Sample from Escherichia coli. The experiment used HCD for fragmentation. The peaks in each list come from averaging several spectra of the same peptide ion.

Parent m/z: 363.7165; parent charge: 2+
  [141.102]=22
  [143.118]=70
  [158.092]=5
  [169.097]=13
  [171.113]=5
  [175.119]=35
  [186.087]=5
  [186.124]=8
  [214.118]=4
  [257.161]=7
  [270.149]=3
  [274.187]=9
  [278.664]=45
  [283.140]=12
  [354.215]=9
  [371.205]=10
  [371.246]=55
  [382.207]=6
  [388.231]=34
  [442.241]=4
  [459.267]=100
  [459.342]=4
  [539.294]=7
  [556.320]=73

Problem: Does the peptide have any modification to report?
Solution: The answer is no.

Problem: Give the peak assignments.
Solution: 175.119 (y1) | 274.187 (y2) | 388.231 (y3) | 459.267 (y4) | 556.320 (y5) | 278.664 (y5^2+) | 171.113 (b2) | 158.092 (y1-NH3) | 257.161 (y2-NH3) | 371.205 (y3-NH3) | 442.241 (y4-NH3) | 539.294 (y5-NH3) | 270.149 (y5-NH3^2+) | 143.118 (a2) | 141.102 (internal PA-CO) | 169.097 (internal PA) | 186.087 (internal AN) | 186.124 (internal NV-CO) | 214.118 (internal NV) | 283.140 (internal PAN) | 382.207 (internal PANV)

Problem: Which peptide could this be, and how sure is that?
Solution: GLPANVR
Conf.: 99%
Competing matches: -

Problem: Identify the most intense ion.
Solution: At m/z 459.267 the ion is y4, which denotes the last 4 residues (ANVR), charge 1+.

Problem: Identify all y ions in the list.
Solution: y1, y2, y3, y4 and y5.